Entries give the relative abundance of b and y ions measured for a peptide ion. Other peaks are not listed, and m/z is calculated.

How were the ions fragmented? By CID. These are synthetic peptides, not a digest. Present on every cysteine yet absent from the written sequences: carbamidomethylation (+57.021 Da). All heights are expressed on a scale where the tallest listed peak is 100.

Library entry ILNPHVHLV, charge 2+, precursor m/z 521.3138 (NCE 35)
227.175 28 b(2)
231.170 7 y(2)
234.152 3 y(4) 2+
302.682 35 y(5) 2+
341.218 27 b(3)
351.208 15 y(6) 2+
368.229 14 y(3)
406.232 16 b(7) 2+
408.230 90 y(7) 2+
462.774 90 b(8) 2+
464.772 22 y(8) 2+
467.298 12 y(4)
575.330 7 b(5)
604.357 17 y(5)
674.398 10 b(6)
701.409 100 y(6)
811.457 19 b(7)
815.452 59 y(7)
924.541 1 b(8)
928.536 4 y(8)

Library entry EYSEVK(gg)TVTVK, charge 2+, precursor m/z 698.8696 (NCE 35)
246.181 16 y(2)
274.176 2 y(5) 2+
293.113 7 b(2)
347.229 45 y(3)
380.145 4 b(3)
395.245 4 y(6) 2+
444.779 16 y(7) 2+
446.297 29 y(4)
476.225 6 b(7) 2+
509.188 17 b(4)
525.759 7 b(8) 2+
547.345 75 y(5)
552.817 68 y(9) 2+
576.283 4 b(9) 2+
608.256 18 b(5)
625.817 86 b(10) 2+
634.348 41 y(10) 2+
789.483 100 y(6)
850.394 24 b(6)
888.551 51 y(7)
951.442 15 b(7)
1017.594 16 y(8)
1050.510 20 b(8)
1104.626 34 y(9)
1151.558 15 b(9)
1250.626 30 b(10)
1267.689 4 y(10)

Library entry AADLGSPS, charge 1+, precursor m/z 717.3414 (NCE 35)
290.135 2 y(3)
347.156 2 y(4)
371.193 2 b(4)
428.214 4 b(5)
460.240 2 y(5)
515.246 100 b(6)
575.267 4 y(6)
612.299 3 b(7)

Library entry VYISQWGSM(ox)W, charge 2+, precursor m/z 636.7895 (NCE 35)
205.097 38 y(1)
263.139 26 b(2)
352.133 17 y(2)
376.223 24 b(3)
439.165 5 y(3)
463.255 14 b(4)
496.186 74 y(4)
591.314 88 b(5)
682.265 100 y(5)
777.393 76 b(6)
810.324 29 y(6)
834.414 10 b(7)
897.356 45 y(7)
921.446 2 b(8)
1010.440 2 y(8)
1068.482 71 b(9)

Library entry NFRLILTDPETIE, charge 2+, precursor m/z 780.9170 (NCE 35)
261.145 2 y(2)
491.235 2 y(4)
531.304 2 b(4)
535.803 1 b(9) 2+
588.288 11 y(5)
600.325 2 b(10) 2+
644.388 10 b(5)
650.361 11 y(11) 2+
703.314 7 y(6)
707.390 100 b(12) 2+
723.896 3 y(12) 2+
757.472 13 b(6)
804.362 4 y(7)
858.520 9 b(7)
917.446 8 y(8)
973.547 13 b(8)
1030.530 2 y(9)
1070.599 2 b(9)
1143.614 1 y(10)
1199.642 2 b(10)
1299.715 3 y(11)
1300.690 4 b(11)